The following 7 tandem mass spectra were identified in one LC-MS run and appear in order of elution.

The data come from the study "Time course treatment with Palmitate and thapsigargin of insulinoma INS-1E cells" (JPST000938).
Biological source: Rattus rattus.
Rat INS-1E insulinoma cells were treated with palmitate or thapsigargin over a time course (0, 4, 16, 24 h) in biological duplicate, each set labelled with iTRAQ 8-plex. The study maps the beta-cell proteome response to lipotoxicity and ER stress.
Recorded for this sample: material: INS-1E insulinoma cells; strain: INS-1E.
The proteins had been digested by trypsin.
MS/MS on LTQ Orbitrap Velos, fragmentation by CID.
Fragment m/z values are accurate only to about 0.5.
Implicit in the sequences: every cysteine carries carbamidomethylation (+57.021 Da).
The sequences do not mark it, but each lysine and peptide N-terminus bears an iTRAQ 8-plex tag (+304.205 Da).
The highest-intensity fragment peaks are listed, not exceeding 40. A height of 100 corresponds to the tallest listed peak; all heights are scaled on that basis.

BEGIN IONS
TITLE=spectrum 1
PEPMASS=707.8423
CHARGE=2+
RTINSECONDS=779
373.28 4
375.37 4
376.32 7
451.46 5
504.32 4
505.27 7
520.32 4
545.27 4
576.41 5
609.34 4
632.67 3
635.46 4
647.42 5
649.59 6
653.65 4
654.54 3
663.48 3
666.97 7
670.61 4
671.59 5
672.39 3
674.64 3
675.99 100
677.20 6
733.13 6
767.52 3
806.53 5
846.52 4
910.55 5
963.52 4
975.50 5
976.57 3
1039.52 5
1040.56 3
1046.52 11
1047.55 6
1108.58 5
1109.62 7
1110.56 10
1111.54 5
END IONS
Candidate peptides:
1) AEATESAM[Oxidation]ER - secure
Molecular formula: C49[13C]7H95N16[15N]O23S
Explained intensity: 14%
Bonds covered: 4 of 9
Measured neutral mass: 1413.670 Da
Matched peaks:
mz,ion
376.32,b_1
504.32,y_4-H2O
520.32,y_9(2+)
576.41,b_3
609.34,y_5
806.53,b_5
910.55,y_8
1039.52,y_9
1040.56,y_9 M+1

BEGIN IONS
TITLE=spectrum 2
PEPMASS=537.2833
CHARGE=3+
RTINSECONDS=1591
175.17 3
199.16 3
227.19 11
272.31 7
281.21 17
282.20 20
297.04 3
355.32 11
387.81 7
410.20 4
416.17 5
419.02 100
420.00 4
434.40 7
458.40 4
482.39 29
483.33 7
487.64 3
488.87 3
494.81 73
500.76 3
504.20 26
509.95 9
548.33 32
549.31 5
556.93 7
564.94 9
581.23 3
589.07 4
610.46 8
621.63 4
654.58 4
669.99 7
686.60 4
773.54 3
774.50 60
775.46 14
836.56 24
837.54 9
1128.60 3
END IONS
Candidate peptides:
1) NEPEPEQPIPR - probable
Molecular formula: C63[13C]7H112N19[15N]O23
Explained intensity: 56%
Bonds covered: 6 of 10
Measured neutral mass: 1608.828 Da
Matched peaks:
mz,ion
175.17,y_1
272.31,y_2
419.02,y_7(2+)
482.39,y_4
500.76,b_6(2+)
548.33,b_2
549.31,b_2 M+1
564.94,b_7(2+)
610.46,y_5
669.99,b_9(2+)
774.50,b_4
775.46,b_4 M+1
836.56,y_7
837.54,y_7 M+1
1128.60,b_7

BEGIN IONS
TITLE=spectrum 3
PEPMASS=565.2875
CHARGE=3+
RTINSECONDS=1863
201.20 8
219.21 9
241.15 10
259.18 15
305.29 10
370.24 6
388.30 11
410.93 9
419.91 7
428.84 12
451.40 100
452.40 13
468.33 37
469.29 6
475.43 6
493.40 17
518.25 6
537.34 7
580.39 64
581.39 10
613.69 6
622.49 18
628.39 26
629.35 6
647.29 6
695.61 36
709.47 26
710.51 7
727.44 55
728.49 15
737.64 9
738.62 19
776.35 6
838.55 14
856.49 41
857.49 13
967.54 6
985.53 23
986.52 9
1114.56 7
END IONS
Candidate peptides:
1) YCVEEEEK - secure
Molecular formula: C59[13C]14H116N16[15N]2O25S
Explained intensity: 75%
Bonds covered: 7 of 7
Measured neutral mass: 1692.841 Da
Matched peaks:
mz,ion
410.93,y_4-H2O(2+)
428.84,b_4(2+)
451.40,y_1
452.40,y_1 M+1
468.33,b_1
469.29,b_1 M+1
475.43,y_5-H2O(2+)
493.40,b_5(2+)
580.39,y_2
581.39,y_2 M+1
622.49,b_7(2+)
628.39,b_2
629.35,b_2 M+1
709.47,y_3
710.51,y_3 M+1
727.44,b_3
728.49,b_3 M+1
838.55,y_4
856.49,b_4
857.49,b_4 M+1
985.53,b_5
986.52,b_5 M+1
1114.56,b_6

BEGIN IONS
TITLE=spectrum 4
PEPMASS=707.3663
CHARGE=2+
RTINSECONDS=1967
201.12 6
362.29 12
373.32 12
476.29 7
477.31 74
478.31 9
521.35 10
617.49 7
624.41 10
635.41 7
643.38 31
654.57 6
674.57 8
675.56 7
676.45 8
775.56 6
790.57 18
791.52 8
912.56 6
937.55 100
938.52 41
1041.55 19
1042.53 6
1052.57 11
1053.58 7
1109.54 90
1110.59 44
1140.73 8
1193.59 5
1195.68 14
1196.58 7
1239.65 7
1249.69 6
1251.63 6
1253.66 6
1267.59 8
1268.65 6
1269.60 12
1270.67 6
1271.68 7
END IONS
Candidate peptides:
1) GDFSSNEVVR - secure
Molecular formula: C53[13C]7H96N17[15N]O21
Explained intensity: 52%
Bonds covered: 7 of 9
Measured neutral mass: 1412.718 Da
Matched peaks:
mz,ion
362.29,b_1
373.32,y_3
477.31,b_2
478.31,b_2 M+1
624.41,b_3
790.57,y_7
791.52,y_7 M+1
912.56,b_6
937.55,y_8
938.52,y_8 M+1
1041.55,b_7
1042.53,b_7 M+1
1052.57,y_9
1053.58,y_9 M+1
1140.73,b_8
1239.65,b_9

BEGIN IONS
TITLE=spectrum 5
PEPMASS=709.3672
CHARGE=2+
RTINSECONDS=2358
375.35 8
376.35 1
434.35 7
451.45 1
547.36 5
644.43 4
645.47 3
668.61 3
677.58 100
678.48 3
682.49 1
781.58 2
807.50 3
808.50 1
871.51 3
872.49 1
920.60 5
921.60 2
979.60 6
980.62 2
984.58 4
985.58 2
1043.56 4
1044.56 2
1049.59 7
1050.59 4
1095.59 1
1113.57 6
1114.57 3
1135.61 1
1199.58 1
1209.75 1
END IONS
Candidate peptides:
1) ELYAM[Oxidation]DISR - probable
Molecular formula: C54[13C]7H100N15[15N]O20S
Explained intensity: 20%
Bonds covered: 4 of 8
Measured neutral mass: 1416.720 Da
Matched peaks:
mz,ion
375.35,y_3
376.35,y_3 M+1
434.35,b_1
547.36,b_2
682.49,a_3
781.58,b_4
871.51,y_7
872.49,y_7 M+1
984.58,y_8
985.58,y_8 M+1
1043.56,b_6
1044.56,b_6 M+1

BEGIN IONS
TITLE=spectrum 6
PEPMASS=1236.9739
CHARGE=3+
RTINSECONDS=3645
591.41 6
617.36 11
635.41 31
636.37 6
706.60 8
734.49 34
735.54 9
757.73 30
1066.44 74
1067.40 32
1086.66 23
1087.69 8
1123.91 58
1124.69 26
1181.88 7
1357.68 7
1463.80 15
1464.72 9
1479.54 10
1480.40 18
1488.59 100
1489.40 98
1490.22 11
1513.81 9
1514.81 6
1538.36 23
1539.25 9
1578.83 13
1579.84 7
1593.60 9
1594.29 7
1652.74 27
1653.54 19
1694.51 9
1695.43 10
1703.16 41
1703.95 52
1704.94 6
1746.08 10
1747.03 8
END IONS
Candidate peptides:
1) TTQVPQYILDDFIQNDRAAECNIVVTQPR - probable
Molecular formula: C154[13C]7H258N45[15N]O52S
Explained intensity: 53%
Bonds covered: 8 of 28
Measured neutral mass: 3707.900 Da
Matched peaks:
mz,ion
617.36,b_3-H2O
635.41,b_3
636.37,b_3 M+1
734.49,b_4
735.54,b_4 M+1
757.73,y_13(2+)
1066.44,y_18(2+)
1086.66,y_9
1087.69,y_9 M+1
1123.91,y_19(2+)
1357.68,y_12
1463.80,b_10
1464.72,b_10 M+1
1488.59,y_25(2+)
1513.81,y_13
1514.81,y_13 M+1
1578.83,b_11
1579.84,b_11 M+1
1652.74,y_28(2+)

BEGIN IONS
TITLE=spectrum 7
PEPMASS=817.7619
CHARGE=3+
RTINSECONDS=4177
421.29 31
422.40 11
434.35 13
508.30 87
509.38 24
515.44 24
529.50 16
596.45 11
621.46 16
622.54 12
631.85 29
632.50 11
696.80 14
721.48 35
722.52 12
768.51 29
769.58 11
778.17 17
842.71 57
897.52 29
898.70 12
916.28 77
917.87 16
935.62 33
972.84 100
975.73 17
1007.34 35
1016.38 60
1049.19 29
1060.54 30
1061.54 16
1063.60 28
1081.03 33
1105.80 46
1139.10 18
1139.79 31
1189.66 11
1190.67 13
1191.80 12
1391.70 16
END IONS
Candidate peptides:
1) ESTVTLQQAEYEFLSFVR - secure
Molecular formula: C104[13C]7H171N26[15N]O35
Explained intensity: 77%
Bonds covered: 13 of 17
Measured neutral mass: 2450.264 Da
Matched peaks:
mz,ion
421.29,y_3
422.40,y_3 M+1
434.35,b_1
508.30,y_4
509.38,y_4 M+1
596.45,b_8(2+)
621.46,y_5
631.85,b_9(2+)
696.80,b_10(2+)
721.48,b_4
722.52,b_4 M+1
768.51,y_6
769.58,y_6 M+1
778.17,b_11(2+)
842.71,b_12(2+)
897.52,y_7
898.70,y_7 M+1
916.28,b_13(2+)
935.62,b_6
972.84,b_14(2+)
1007.34,b_15-H2O(2+)
1016.38,b_15(2+)
1060.54,y_8
1061.54,y_8 M+1
1063.60,b_7
1139.10,b_17(2+)
1189.66,y_9
1391.70,b_10